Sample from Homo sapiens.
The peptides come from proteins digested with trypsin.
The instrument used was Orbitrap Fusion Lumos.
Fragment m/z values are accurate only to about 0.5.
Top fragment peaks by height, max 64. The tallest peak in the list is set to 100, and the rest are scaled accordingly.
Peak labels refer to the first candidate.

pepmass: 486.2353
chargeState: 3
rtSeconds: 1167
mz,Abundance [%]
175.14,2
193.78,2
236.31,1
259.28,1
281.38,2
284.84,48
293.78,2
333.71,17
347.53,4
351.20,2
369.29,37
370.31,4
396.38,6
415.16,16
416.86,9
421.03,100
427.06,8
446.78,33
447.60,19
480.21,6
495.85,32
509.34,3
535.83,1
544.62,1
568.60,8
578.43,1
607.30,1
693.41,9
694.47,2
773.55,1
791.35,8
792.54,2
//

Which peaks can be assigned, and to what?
[(369.29, "y3"), (607.30, "y5"), (791.35, "y7"), (396.38, "y7++"), (193.78, "b1++"), (509.34, "y5-H3PO4"), (693.41, "y7-H3PO4"), (568.60, "b3-H3PO4"), (284.84, "b3-H3PO4++"), (416.86, "b5-H2O++"), (495.85, "b7-H3PO4++"), (333.71, "b3++ or b4-H3PO4++"), (370.31, "y3 13C"), (792.54, "y7 13C")]

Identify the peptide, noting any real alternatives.
(tmt)-RLS(ph)PSAS(ph)PPR [fairly confident, 95%]

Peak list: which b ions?
b1.

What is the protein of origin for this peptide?
Serine/arginine repetitive matrix protein 1 (SRRM1, Q8IYB3), residues 387 to 396.

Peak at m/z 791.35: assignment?
m/z 791.35 is identified as y7, representing the last 7 residues (PSASPPR), charge 1+.

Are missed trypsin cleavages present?
The missed-cleavage count is 1, with no cut after R1.